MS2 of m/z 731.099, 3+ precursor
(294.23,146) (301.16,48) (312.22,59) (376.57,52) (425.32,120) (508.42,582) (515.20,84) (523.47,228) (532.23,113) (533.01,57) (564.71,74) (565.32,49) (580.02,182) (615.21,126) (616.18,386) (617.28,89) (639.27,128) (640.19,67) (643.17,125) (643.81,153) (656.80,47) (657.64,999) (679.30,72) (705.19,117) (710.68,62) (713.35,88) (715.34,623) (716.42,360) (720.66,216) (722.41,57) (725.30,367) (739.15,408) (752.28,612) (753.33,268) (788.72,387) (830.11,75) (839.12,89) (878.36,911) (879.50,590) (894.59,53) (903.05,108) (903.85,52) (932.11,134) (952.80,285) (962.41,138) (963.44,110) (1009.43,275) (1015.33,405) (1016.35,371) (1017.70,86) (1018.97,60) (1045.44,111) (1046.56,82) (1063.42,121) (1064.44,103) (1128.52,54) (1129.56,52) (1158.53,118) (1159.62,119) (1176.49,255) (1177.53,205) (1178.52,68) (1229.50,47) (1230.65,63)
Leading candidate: (+229.16)-VYFLPITLHYVTQVIR - 0.99
Mods: a TMT 6/10/11-plex tag on the N-terminus
Molecular formula: C104[13C]4H168N23[15N]O24
Theoretical neutral mass: 2190.2768 Da
Matched intensity: 79%
Cleavages seen: 14 of 15
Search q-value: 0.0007
Explained peaks:
(294.23,146)(?) (301.16,48)(a1+) (312.22,59)(?) (376.57,52)(?) (425.32,120)(b5++) (508.42,582)(y8++) (515.20,84)(y4+) (523.47,228)(?) (532.23,113)(b7++) (533.01,57)(?) (564.71,74)(y9++) (565.32,49)(?) (580.02,182)(?) (615.21,126)(y10++) (616.18,386)(y5+) (617.28,89)(y5+ M+1) (639.27,128)(b3+) (640.19,67)(b3+ M+1) (643.17,125)(?) (643.81,153)(?) (656.80,47)(?) (657.64,999)(b9++) (679.30,72)(?) (705.19,117)(?) (710.68,62)(?) (713.35,88)(?) (715.34,623)(y6+) (716.42,360)(y6+ M+1) (720.66,216)(y12++) (722.41,57)(?) (725.30,367)(prec-H2O+++) (739.15,408)(b10++) (752.28,612)(b4+) (753.33,268)(b4+ M+1) (788.72,387)(b11++) (830.11,75)(?) (839.12,89)(b12++) (878.36,911)(y7+) (879.50,590)(y7+ M+1) (894.59,53)(?) (903.05,108)(b13++) (903.85,52)(?) (932.11,134)(y15++) (952.80,285)(b14++) (962.41,138)(b6+) (963.44,110)(?) (1009.43,275)(b15++) (1015.33,405)(y8+) (1016.35,371)(?) (1017.70,86)(?) (1018.97,60)(?) (1045.44,111)(b7-H2O+) (1046.56,82)(b7-H2O+ M+1) (1063.42,121)(b7+) (1064.44,103)(b7+ M+1) (1128.52,54)(y9+) (1129.56,52)(?) (1158.53,118)(b8-H2O+) (1159.62,119)(?) (1176.49,255)(b8+) (1177.53,205)(b8+ M+1) (1178.52,68)(?) (1229.50,47)(y10+) (1230.65,63)(?)

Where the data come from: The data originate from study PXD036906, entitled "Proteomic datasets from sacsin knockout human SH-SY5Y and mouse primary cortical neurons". In terms of species, the sample is from Mus musculus. Protease for the digest: trypsin. Fragmentation | CID. The fragment scans are low resolution (about ±0.5 m/z).